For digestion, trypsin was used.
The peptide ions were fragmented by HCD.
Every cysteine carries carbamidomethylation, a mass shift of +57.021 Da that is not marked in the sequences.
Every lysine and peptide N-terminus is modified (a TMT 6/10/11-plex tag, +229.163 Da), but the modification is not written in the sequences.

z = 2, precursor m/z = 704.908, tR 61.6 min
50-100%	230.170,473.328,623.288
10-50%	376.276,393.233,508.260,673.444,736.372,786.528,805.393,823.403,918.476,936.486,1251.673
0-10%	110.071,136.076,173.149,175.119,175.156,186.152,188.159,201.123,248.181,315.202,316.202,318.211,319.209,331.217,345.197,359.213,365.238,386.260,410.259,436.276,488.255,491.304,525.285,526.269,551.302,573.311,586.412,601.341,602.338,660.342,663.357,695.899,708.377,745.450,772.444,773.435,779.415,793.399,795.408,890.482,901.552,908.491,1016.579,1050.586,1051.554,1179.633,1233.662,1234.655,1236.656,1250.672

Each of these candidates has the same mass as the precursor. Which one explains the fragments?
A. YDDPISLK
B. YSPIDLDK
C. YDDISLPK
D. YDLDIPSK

YDDISLPK, option C.

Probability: 0.99
Annotated peaks: 473.328 [y2], 230.170 [tag ion], 623.288 [b3], 823.403 [b5], 508.260 [b2], 376.276 [y1], 936.486 [b6], 736.372 [b4], 673.444 [y4], 786.528 [y5], 805.393 [b5-H2O], 393.233 [b1], 918.476 [b6-H2O], 908.491 [a6], 365.238 [a1], 586.412 [y3], 695.899 [prec-H2O(2+)], 901.552 [y6], 795.408 [a5], 1016.579 [y7], 136.076 [imm(Y)], 708.377 [a4], 201.123 [internal IS]